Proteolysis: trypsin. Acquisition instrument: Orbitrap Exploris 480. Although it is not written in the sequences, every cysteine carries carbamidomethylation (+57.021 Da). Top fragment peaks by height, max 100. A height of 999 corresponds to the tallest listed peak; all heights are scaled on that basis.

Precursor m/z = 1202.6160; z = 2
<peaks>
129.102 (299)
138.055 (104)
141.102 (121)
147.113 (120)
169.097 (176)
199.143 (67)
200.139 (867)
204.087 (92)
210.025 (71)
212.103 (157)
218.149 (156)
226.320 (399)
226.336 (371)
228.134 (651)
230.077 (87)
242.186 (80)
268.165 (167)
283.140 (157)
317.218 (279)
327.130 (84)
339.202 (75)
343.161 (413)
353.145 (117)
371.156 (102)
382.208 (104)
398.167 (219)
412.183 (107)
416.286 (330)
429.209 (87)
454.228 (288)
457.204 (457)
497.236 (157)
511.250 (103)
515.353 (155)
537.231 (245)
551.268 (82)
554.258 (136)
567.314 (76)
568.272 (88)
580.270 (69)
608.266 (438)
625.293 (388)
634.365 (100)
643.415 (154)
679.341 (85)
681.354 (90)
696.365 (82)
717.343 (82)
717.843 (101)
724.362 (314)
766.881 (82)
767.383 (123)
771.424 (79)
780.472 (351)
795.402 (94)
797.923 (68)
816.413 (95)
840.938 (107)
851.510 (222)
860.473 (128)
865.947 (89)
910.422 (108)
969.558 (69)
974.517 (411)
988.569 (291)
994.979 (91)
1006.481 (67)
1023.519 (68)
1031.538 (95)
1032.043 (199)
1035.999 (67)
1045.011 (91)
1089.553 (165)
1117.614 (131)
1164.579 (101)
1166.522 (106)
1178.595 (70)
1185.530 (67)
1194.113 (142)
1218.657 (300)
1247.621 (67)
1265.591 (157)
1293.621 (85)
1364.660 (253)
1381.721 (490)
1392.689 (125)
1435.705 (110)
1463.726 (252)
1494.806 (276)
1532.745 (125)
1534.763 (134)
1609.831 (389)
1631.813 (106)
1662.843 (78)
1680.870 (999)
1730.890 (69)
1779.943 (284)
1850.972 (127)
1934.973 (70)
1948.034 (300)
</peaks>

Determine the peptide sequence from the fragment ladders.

Charge 2+ and m/z 1202.6160 put the neutral mass of the precursor at 2403.217 Da.

With water plus a proton (19.018) as the starting point, the y ladder from the C-terminus reads:
y1 147.113: +128.095 = K
y2 218.149: +71.036 = A
y3 317.218: +99.069 = V
y4 416.286: +99.068 = V
y5 515.353: +99.067 = V
y6 643.415: +128.062 = Q
y7 780.472: +137.057 = H
y8 851.510: +71.038 = A
y9 988.569: +137.059 = H
y10 1117.614: +129.045 = E
y11 1218.657: +101.043 = T
y12 1381.721: +163.064 = Y
y13 1494.806: +113.085 = L/I
y14 1609.831: +115.025 = D
y15 1680.870: +71.039 = A
y16 1779.943: +99.073 = V
y17 1850.972: +71.029 = A
y18 1948.034: +97.062 = P
Going from the last y ion to the whole peptide (MH+): 456.19 = a gap of unknown composition

Here is the b series, read from the N-terminus and starting from a proton (1.007):
b2 228.134: +227.127 = a mass that would fit A + R, or L/I + N, or Q + V
b3 343.161: +115.027 = D
b4 457.204: +114.043 = N
b5 554.258: +97.054 = P
b6 625.293: +71.035 = A
b7 724.362: +99.069 = V
b8 795.402: +71.040 = A
b9 910.422: +115.020 = D
b10 1023.519: +113.097 = L/I

Combined: (227.127 Da)DNPAVADLYTEHAHQVVVAK. These steps give only the mass of each gap. I and L are not distinguished.

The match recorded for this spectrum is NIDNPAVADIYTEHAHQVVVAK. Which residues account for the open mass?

Gap 227.127 -> NI (227.127)
Calculated mass 2403.218 Da; observed 2403.217 Da.

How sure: 99%
Interpreted peaks: 147.113 (y1+); 218.149 (y2+); 317.218 (y3+); 416.286 (y4+); 515.353 (y5+); 643.415 (y6+); 780.472 (y7+); 851.510 (y8+); 988.569 (y9+); 1117.614 (y10+); 1218.657 (y11+); 1381.721 (y12+); 1494.806 (y13+); 1609.831 (y14+); 1680.870 (y15+); 840.938 (y15++); 1779.943 (y16+); 1850.972 (y17+); 1948.034 (y18+); 974.517 (y18++); 1031.538 (y19++); 228.134 (b2+); 343.161 (b3+); 457.204 (b4+); 554.258 (b5+); 625.293 (b6+); 724.362 (b7+); 795.402 (b8+); 910.422 (b9+); 1023.519 (b10+); 994.979 (b18++); 129.102 (y1-H2O+); 537.231 (b5-NH3+); 608.266 (b6-NH3+); 1006.481 (b10-NH3+); 1035.999 (b19-NH3++); 200.139 (a2+); 429.209 (a4+); 696.365 (a7+); 1194.113 (precursor-NH3++); 141.102 (int PA-CO); 169.097 (int PA); 199.143 (int VV); 212.103 (int NP); 230.077 (int DN); 268.165 (int PAV); 283.140 (int NPA); 327.130 (int DNP); 339.202 (int PAVA); 382.208 (int NPAV); 398.167 (int DNPA); 454.228 (int PAVAD); 567.314 (int PAVADI); 1032.043 (y19++ isotope)